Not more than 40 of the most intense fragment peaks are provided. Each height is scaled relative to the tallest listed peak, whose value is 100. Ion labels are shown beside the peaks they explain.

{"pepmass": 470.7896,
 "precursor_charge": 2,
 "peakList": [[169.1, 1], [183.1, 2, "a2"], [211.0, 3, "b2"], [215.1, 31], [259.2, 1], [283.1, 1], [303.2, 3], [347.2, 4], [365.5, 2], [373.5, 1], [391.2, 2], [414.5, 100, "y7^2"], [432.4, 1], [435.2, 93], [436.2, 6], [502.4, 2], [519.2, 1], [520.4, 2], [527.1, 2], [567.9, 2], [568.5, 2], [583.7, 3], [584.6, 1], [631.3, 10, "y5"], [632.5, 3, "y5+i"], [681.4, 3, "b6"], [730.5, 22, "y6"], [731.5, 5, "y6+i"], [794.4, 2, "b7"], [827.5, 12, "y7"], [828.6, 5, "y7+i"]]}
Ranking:
  LPVEEIIK [almost certain]
Elemental formula: C44H77N9O13
Theoretical neutral mass: 939.5641 Da
Mass error: +0.6 ppm
Share of listed intensity explained: 51%
Cleavages seen: 5 of 7
Species: Bacillus subtilis
Neutral mass: 939.565 Da
Order taken from the database: E4-I6

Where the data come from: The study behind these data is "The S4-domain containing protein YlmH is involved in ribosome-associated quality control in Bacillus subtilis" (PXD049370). Derived from Bacillus subtilis subsp. subtilis str. 168. Recorded for this sample: strain: 168; material: cells; medium: LB; extract: anti-FLAG affinity pull-down, in-gel tryptic digest. Protease for the digest: trypsin. Acquisition instrument: Q Exactive Plus. Expect fragment mass errors of up to 0.5 m/z.